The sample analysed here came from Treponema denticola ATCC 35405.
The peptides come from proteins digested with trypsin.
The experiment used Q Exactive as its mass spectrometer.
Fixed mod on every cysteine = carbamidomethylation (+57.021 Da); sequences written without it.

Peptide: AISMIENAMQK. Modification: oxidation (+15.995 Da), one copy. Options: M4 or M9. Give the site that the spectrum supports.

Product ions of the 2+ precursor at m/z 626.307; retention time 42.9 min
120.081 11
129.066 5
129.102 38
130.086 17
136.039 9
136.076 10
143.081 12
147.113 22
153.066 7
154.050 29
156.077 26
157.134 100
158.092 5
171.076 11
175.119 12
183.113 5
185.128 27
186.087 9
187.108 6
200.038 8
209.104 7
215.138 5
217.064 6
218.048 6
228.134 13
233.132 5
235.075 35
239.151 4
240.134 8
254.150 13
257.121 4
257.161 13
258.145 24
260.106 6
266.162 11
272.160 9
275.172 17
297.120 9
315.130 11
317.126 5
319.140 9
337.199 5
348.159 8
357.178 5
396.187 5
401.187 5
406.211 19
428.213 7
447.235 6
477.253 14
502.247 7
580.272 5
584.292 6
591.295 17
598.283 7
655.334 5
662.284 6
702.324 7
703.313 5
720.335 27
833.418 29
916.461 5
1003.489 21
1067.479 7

The site turns out to be M4: AISM(ox)IENAMQK. Putting the modification on M4 matches y3 at 406.211, y6 at 720.335 and y7 at 833.418; putting it on M9 does not.

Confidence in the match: 99%
Ions assigned:
147.113,y1
275.172,y2
406.211,y3
477.253,y4
591.295,y5
720.335,y6
833.418,y7
1067.479,y9
185.128,b2
272.160,b3
129.102,y1-18
130.086,y1-17
257.161,y2-18
258.145,y2-17
702.324,y6-18
703.313,y6-17
916.461,y8-64
1003.489,y9-64
254.150,b3-18
401.187,b4-18
157.134,a2
158.092,internal NA-28
186.087,internal NA
217.064,internal SM(ox)-18
235.075,internal SM(ox)
260.106,internal MQ
297.120,internal ENA-18
315.130,internal ENA
317.126,internal NAM
348.159,internal ISM(ox)
357.178,internal IEN
428.213,internal IENA